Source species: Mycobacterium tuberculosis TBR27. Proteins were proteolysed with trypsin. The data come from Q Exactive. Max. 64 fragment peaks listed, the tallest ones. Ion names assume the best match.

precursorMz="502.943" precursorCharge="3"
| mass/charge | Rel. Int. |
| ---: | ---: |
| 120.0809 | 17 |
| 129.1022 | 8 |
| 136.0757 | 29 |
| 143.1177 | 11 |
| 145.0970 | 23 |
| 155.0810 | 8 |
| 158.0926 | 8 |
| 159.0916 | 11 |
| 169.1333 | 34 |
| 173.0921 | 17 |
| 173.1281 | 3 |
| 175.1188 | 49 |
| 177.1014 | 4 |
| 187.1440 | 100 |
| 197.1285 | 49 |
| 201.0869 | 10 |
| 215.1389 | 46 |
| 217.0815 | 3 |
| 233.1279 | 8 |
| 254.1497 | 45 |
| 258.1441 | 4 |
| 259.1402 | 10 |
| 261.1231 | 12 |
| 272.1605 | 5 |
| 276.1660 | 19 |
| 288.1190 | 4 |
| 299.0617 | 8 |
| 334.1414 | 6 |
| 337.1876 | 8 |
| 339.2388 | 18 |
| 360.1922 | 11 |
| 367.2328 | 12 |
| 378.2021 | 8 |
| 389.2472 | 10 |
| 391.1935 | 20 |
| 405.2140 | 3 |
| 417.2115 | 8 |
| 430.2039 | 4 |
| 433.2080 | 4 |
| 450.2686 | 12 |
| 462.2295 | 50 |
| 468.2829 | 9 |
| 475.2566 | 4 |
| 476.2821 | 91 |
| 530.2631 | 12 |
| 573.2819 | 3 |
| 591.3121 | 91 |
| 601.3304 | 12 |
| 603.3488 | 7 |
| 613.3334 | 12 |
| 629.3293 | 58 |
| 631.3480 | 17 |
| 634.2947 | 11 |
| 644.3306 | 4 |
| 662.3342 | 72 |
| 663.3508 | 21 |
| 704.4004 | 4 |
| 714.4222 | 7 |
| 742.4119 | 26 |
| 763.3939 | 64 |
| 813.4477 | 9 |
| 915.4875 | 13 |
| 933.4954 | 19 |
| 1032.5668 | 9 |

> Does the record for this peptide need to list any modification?
No, nothing to report.

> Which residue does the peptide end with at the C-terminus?
R, that is, arginine.

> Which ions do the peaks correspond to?
y1 +R (175.1188) | y2 +T (276.1660) | y3 +L (389.2472) | y4 +S (476.2821) | y5 +D (591.3121) | y7 +TA (763.3939) | y9 +GI (933.4954) | y10 +V (1032.5668) | b2 +TL (215.1389) | b3 +Y (378.2021) | b4 +P (475.2566) | b6 +VG (631.3480) | y1-NH3 (158.0926) | y2-NH3 (259.1402) | y6-H2O (644.3306) | y9-H2O (915.4875) | b2-H2O (197.1285) | b3-H2O (360.1922) | b6-H2O (613.3334) | a2 (187.1440) | a6 (603.3488) | int(TA-CO) (145.0970) | int(TA-H2O) (155.0810) | int(TA) (173.0921) | int(YP-CO) (233.1279) | int(PVG) (254.1497) | int(YP) (261.1231) | int(GIT) (272.1605) | int(TAD) (288.1190) | int(PVGI) (367.2328) | int(YPVG) (417.2115) | int(PVGIT) (468.2829) | imm Y (136.0757)

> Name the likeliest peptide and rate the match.
1. TLYPVGITADSLTR	99%

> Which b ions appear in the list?
b2, b3, b4 and b6.

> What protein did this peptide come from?
Protein translocase subunit SecA 1 (secA1, P9WGP5), residues 707 to 720.